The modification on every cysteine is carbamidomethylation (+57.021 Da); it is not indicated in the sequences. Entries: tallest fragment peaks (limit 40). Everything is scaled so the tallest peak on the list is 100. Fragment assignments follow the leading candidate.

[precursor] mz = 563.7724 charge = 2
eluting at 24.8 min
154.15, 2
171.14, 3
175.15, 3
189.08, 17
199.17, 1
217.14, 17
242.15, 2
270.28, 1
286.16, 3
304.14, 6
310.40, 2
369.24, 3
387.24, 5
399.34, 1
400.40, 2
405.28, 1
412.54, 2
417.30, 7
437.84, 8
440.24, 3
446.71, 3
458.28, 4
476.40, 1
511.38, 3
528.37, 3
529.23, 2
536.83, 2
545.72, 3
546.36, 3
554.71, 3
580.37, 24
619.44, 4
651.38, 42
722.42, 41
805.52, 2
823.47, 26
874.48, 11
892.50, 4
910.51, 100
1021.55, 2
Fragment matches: y_8 = 910.51, y_5 = 651.38, y_6 = 722.42, y_7 or b_8 = 823.47, y_4 = 580.37, b_2 = 217.14, a_2 = 189.08, y_3 = 417.30, b_4-H2O = 387.24, y_8-H2O = 892.50, b_5-H2O = 458.28, parent-H2O++ = 554.71, y_1 = 175.15, y_9-H2O++ = 511.38, y_9-H2O = 1021.55
Hits:
- SESTAAYIER: almost certain
Molecular formula: C47H75N13O19
Theoretical neutral mass: 1125.5302 Da
Mass error: +0.0 ppm
Share of listed intensity explained: 80%
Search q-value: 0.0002

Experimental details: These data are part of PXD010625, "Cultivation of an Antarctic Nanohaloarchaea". Sample conditions: run type: fraction series; organism: Candidatus Nanohaloarchaeum antarcticus with Halorubrum lacusprofundi (enrichment co-culture); material: cells (whole cell protein extract); extract: SDS-PAGE gel slice, in-gel trypsin digest; fraction: gel slice 95-175 kDa. Digestion was done with trypsin. Analysis was carried out on Orbitrap Fusion Lumos. MS2 resolution: low (0.5 m/z tolerance).